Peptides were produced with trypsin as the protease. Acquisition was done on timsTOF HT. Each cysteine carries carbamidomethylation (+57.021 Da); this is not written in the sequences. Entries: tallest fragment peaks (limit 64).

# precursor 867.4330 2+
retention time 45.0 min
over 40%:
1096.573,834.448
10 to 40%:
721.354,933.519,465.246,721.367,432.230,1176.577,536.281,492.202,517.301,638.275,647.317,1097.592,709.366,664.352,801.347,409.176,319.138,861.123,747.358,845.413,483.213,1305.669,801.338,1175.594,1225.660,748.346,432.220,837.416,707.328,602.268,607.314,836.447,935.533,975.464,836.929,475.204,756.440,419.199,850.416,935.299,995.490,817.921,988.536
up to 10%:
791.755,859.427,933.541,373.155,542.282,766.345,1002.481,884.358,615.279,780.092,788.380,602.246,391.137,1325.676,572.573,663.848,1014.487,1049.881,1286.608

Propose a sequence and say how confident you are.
{"GTYSTQYVINAAGGFGK": "very strong, 99%"}

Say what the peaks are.
internal GGFG = 319.138, b4 = 409.176, y5 = 465.246, b5-H2O = 492.202, y6 = 536.281, y7 = 607.314, b6 = 638.275, y8 = 721.367, y15++ = 788.380, b7 = 801.338, y9 = 834.448, y10 = 933.519, b9-H2O = 995.490, y11 = 1096.573, y13 = 1325.676

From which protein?
D-amino acid dehydrogenase (NEF87_004804, A0ABY6HYB0), residues 191 to 207.

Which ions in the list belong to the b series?
b4, b6 and b7.

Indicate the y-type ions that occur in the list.
y5, y6, y7, y8, y9, y10, y11, y13 and y15.

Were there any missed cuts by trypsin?
Zero missed sites.